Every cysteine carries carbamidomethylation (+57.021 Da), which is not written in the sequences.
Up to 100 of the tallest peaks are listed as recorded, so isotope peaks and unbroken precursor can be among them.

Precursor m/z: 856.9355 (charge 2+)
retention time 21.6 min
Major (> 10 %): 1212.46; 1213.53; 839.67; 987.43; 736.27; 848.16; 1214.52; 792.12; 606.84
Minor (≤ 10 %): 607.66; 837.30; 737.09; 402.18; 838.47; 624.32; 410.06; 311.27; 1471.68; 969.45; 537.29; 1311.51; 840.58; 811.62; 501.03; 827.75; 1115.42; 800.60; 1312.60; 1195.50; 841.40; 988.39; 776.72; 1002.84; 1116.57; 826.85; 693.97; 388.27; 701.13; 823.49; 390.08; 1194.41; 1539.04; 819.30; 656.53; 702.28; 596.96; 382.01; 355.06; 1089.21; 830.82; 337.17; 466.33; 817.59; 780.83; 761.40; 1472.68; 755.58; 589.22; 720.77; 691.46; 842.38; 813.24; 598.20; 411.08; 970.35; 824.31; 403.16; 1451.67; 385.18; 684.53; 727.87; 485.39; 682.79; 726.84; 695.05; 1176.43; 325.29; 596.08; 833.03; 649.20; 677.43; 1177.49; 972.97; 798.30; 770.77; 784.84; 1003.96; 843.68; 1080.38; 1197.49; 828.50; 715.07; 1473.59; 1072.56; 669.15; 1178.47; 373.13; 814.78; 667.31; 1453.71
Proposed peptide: IQCVPKEPHSFQSR
Confidence: 99%
Could also be: none
Formula: C74H117N23O22S; Explained intensity: 58%; Cleavages seen: 9 of 13; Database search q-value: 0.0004; Protein's organism: Homo sapiens; Observed mass: 1711.856 Da
Matched peaks:
390.08 → y3
537.29 → y4
624.32 → y5
987.43 → y8
1115.42 → y9
1212.46 → y10
606.84 → y10^2
1311.51 → y11
656.53 → y11^2
1471.68 → y12
736.27 → y12^2
800.60 → y13^2
402.18 → b3
969.45 → y8-18
1195.50 → y10-17
837.30 → b7-18
848.16 → precursor-18^2
403.16 → b3+i
970.35 → y8-18+i
988.39 → y8+i
1116.57 → y9+i
1213.53 → y10+i
1312.60 → y11+i
1472.68 → y12+i

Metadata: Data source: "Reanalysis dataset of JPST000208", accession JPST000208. The sample originates from Homo sapiens. Experimental condition: material: cultured cells; health: colorectal cancer; mixed cell lines: SW480 (non-metastatic) and SW620 (metastatic). Cleaved with trypsin. The instrument in this experiment was LTQ Orbitrap Velos. Fragment masses are of low resolution, good to about 0.5 m/z.